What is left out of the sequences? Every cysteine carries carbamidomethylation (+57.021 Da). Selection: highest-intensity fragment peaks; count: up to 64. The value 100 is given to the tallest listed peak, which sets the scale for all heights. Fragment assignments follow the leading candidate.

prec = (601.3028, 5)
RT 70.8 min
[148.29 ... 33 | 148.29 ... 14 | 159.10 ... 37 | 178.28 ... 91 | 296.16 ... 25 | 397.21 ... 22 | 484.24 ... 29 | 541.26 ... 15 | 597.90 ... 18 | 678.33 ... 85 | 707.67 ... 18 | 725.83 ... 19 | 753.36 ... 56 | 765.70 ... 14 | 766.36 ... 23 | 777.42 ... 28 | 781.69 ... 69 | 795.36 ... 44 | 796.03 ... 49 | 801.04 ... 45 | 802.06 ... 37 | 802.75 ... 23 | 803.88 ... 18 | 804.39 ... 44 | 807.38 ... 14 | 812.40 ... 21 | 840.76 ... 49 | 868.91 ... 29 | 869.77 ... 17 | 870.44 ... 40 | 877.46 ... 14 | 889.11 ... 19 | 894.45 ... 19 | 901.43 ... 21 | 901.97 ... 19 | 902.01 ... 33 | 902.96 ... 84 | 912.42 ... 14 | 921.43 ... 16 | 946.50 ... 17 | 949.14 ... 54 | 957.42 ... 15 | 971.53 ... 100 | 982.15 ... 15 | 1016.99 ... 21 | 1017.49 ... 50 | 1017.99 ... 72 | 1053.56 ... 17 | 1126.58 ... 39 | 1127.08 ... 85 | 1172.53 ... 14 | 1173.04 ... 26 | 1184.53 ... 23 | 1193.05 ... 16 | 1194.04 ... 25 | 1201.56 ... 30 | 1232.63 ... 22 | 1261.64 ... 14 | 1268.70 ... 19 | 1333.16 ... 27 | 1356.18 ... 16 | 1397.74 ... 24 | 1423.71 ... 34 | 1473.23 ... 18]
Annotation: z1+ +R at 159.10; z2+ +H at 296.16; z3+ +T at 397.21; z4+ +S at 484.24; z5+ +G at 541.26; z14++ at 725.83; z15++ +R at 803.88; z19++ at 1016.99; z19+++ at 678.33; z23+++ at 804.39; c10+ at 971.53; c13+ +LPS at 1268.70; c14+ +E at 1397.74; c15++ +R at 777.42; c17++ +AE at 877.46; c21++ at 1126.58; c23+++ +GP at 802.75; c25+++ +GG at 840.76; c26+++ +S at 869.77; c28+++ +TH at 949.14; z8+H+ at 753.36; z19++ 13C at 1017.49; z19++ 13C2 at 1017.99; c21++ 13C at 1127.08
Sequence: QPPGPVPPPSLPSERAEHTLM[+15.9949]GPGGSTHR (high)
Theoretical neutral mass: 3001.4828 Da | Taxon: Mus musculus

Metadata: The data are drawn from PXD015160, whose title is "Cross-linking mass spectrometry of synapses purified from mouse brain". Organism of origin: Mus musculus. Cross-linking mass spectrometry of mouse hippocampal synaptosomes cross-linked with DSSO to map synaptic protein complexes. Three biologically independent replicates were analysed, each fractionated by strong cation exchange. Sample conditions: material: hippocampal synaptosomes; treatment: DSSO cross-linking. Proteins were proteolysed with trypsin. Precursors were fragmented using ETD; instrument: LTQ Orbitrap.